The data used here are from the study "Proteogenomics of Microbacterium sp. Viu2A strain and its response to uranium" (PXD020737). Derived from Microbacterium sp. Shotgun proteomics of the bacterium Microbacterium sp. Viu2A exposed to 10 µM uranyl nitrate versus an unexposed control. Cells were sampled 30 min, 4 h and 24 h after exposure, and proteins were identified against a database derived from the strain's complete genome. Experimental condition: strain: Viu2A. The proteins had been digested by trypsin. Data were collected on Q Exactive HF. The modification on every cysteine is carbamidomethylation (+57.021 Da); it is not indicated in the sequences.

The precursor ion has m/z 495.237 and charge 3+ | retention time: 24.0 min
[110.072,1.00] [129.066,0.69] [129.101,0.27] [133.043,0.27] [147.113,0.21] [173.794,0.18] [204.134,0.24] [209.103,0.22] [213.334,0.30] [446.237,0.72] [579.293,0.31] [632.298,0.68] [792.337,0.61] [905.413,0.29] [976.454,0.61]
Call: AGEIHAICGENGAGK
Confidence: 99%
Close rivals: none
Modified residues: only the fixed ones
Cleavages seen: 8 of 14
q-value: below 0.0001
Residues whose order the peaks leave open: A1-G2, E3-H5, G9-E10, N11-A13
Ions assigned: y1 at 147.113, y2 at 204.134, y5 at 446.237, y7 at 632.298, y8 at 792.337, y9 at 905.413, y10 at 976.454, b2 at 129.066, b6 at 579.293, y1-H2O at 129.101, internal HA at 209.103, Imm-H at 110.072, Imm-C(cam) at 133.043